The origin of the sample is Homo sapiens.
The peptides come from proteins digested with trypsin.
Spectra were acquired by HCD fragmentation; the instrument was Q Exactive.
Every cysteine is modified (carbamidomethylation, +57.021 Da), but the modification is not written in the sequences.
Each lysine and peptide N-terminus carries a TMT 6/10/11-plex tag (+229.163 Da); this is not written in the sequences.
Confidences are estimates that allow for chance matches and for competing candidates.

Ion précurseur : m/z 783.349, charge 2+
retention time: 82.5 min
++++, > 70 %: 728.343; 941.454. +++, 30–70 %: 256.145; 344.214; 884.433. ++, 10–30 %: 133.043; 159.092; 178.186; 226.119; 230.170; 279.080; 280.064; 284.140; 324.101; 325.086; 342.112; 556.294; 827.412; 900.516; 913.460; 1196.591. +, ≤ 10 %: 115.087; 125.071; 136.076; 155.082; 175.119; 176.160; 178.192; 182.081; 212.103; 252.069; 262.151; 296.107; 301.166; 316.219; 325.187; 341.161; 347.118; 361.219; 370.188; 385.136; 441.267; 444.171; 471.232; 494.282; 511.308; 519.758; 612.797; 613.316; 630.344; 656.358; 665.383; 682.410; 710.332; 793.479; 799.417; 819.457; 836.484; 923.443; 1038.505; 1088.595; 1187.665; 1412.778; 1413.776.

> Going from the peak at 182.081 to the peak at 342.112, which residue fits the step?
They sit 160.031 apart, and that matches cysteine (C) with carbamidomethylation (residue mass 160.031).

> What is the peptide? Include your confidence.
NPDGDVGGPWCY (0.99)

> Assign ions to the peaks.
ion	m/z
immonium C(cam)	133.043
immonium Y	136.076
internal GP	155.082
immonium W	159.092
y1	182.081
internal GGP	212.103
whole tag	230.170
internal PW-28	256.145
internal PW	284.140
a1	316.219
y2-18	324.101
internal GPW	341.161
y2	342.112
b1	344.214
internal WC	347.118
internal PDGD	385.136
b2	441.267
internal PWC	444.171
b3	556.294
b4	613.316
b5-18	710.332
b5	728.343
a6	799.417
b6	827.412
b7	884.433
a8	913.460
b8-18	923.443
b8	941.454
b9	1038.505

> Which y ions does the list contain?
y1 and y2.

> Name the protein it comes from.
Plasminogen (PLG, P00747), residues 533 to 544.

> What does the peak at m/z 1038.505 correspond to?
m/z 1038.505 corresponds to b9, i.e. the first 9 residues (NPDGDVGGP), charge 1+.

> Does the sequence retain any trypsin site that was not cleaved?
No.